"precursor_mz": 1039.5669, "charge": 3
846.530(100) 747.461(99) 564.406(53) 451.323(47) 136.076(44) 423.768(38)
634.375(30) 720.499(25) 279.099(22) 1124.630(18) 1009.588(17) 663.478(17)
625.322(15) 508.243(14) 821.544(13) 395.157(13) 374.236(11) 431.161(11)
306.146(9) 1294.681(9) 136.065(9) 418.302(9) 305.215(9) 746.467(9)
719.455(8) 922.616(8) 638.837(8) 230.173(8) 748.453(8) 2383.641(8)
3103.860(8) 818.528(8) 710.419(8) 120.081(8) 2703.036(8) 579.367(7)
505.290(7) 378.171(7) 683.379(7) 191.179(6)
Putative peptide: [TMTpro]-LSEIVYDSTAVTFGYDETTGVLK[TMTpro] (90%)
Modifications: a TMTpro tag on the N-terminus and a TMTpro tag on K23
Monoisotopic mass: 3115.6462 Da
Share of listed intensity explained: 70%
Taxon: Mus musculus
Order not fixed by the main ion series: S2-E3, S8-T18
Interpreted peaks:
846.530(100) [b5] 747.461(99) [b4] 564.406(53) [y2] 451.323(47) [y1] 136.076(44) [imm(Y)] 423.768(38) [?]
634.375(30) [b3] 720.499(25) [y4] 279.099(22) [YD internal] 1124.630(18) [b7] 1009.588(17) [b6] 663.478(17) [y3]
625.322(15) [?] 508.243(14) [?] 821.544(13) [y5] 395.157(13) [?] 374.236(11) [?] 431.161(11) [?]
306.146(9) [TFG internal] 1294.681(9) [b9-H2O] 136.065(9) [?] 418.302(9) [b1] 305.215(9) [whole tag] 746.467(9) [?]
719.455(8) [?] 922.616(8) [?] 638.837(8) [?] 230.173(8) [?] 748.453(8) [?] 2383.641(8) [?]
3103.860(8) [?] 818.528(8) [?] 710.419(8) [?] 120.081(8) [imm(F)] 2703.036(8) [?] 579.367(7) [?]
505.290(7) [?] 378.171(7) [VYD internal] 683.379(7) [?] 191.179(6) [?]

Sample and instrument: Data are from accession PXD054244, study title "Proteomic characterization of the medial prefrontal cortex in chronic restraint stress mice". The biological material was derived from Mus musculus. The sample: material: medial prefrontal cortex. The protease here was trypsin. Tandem mass spectra were obtained on Orbitrap Fusion Lumos.